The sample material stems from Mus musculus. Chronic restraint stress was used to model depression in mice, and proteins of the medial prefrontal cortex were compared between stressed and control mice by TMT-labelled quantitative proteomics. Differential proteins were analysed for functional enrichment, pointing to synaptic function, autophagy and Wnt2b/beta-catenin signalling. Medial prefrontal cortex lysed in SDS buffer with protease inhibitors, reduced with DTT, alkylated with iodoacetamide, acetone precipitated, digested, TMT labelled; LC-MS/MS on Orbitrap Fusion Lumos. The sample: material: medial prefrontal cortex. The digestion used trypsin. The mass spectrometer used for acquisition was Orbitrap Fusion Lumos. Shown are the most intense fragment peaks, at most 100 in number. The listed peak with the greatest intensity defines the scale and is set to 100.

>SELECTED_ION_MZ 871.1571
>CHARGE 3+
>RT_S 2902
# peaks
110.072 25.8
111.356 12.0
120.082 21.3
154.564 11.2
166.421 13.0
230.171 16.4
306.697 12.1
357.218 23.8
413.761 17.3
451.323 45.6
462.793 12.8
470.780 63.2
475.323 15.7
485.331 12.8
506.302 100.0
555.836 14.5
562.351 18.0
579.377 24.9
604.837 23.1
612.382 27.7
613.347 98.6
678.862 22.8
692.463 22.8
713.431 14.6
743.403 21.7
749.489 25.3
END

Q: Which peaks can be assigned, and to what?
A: 110.07 (H immonium) | 306.70 (b_3++) | 357.22 (b_4++) | 413.76 (b_5++) | 451.32 (y_1+) | 470.78 (b_6++) | 475.32 (b_2+) | 506.30 (b_7++) | 555.84 (b_8++) | 562.35 (y_2-NH3+) | 579.38 (y_2+) | 604.84 (b_9-NH3++) | 612.38 (b_3+) | 613.35 (b_9++) | 678.86 (b_10++) | 692.46 (y_3+) | 713.43 (b_4+) | 743.40 (b_11++) | 749.49 (y_4+)

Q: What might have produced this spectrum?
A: (tmtpro)-GLHTLNAVDMELYTGLQK(tmtpro)
P(correct): 99%

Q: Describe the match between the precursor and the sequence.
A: Since the calculated m/z is 871.1518, the error works out to +6.1 ppm.

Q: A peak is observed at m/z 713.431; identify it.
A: At m/z 713.431: b_4+, corresponding to the first 4 residues (GLHT), charge 1+.